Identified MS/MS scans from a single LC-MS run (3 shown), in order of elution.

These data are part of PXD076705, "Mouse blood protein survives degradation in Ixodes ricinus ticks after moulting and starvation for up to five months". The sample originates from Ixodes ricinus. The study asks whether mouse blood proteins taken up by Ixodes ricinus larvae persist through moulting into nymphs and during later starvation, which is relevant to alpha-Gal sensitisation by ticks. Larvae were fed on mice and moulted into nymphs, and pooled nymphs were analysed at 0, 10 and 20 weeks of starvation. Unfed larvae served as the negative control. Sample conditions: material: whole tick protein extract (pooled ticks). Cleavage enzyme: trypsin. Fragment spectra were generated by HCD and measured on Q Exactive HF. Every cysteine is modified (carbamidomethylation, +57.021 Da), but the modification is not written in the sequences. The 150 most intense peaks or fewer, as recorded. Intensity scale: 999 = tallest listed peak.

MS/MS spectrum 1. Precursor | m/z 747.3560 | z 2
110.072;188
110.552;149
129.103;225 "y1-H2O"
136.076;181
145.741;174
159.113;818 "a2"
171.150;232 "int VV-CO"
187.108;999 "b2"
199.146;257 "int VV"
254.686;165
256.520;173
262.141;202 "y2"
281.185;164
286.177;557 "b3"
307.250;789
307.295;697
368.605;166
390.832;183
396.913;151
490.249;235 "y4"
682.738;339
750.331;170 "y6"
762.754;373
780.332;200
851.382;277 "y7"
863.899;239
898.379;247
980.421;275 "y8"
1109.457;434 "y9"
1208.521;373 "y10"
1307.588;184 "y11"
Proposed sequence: SVVVEETMEDIDK
Conf.: 99%
Next best: none found
Theoretical neutral mass: 1492.6967 Da
Precursor error: +0.5 ppm

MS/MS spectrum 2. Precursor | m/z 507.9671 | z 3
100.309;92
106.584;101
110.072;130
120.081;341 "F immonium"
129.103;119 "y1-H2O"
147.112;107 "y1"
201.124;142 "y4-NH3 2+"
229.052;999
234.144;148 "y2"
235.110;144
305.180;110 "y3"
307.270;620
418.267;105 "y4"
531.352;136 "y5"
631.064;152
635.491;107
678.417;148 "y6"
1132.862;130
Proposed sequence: KLSAETTLFIIASK
Conf.: 90%
Next best: none found
Theoretical neutral mass: 1520.8814 Da
Precursor error: -1.3 ppm

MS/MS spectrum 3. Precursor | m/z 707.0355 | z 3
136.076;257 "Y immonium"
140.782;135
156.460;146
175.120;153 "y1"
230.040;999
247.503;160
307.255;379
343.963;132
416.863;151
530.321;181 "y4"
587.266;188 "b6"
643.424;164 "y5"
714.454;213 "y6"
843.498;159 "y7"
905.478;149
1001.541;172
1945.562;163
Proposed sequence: EVSDGVIAPSYSAEALEILR
Conf.: 90%
Next best: none found
Theoretical neutral mass: 2118.0845 Da
Precursor error: +0.1 ppm